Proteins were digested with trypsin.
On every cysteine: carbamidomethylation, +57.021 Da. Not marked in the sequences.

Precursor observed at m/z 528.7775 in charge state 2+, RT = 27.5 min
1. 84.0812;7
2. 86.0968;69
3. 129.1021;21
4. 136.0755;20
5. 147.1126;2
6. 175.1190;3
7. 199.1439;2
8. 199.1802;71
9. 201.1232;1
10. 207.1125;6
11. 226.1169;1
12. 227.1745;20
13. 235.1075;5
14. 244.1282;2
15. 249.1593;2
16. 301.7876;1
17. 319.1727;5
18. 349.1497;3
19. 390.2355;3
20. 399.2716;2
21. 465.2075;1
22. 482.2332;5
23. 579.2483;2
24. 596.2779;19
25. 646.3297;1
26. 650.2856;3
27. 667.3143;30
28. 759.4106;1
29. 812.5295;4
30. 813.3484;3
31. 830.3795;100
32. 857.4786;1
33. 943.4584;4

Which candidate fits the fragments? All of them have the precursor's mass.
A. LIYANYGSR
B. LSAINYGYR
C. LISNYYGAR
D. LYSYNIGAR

The answer is A. A count of matched b and y ions gives 9 for A, 3 for B, 4 for C and 2 for D.

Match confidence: confident
Matched peaks:
y(1)+ 175.12
y(3)+ 319.17
y(4)+ 482.23
y(5)+ 596.28
y(6)+ 667.31
y(7)+ 830.38
y(8)+ 943.46
b(2)+ 227.17
b(3)+ 390.24
y(4)-NH3+ 465.21
y(5)-NH3+ 579.25
y(6)-NH3+ 650.29
y(7)-NH3+ 813.35
a(2)+ 199.18
YA-CO internal 207.11
YA internal 235.11
YAN internal 349.15
imm(L/I) 86.10
imm(Y) 136.08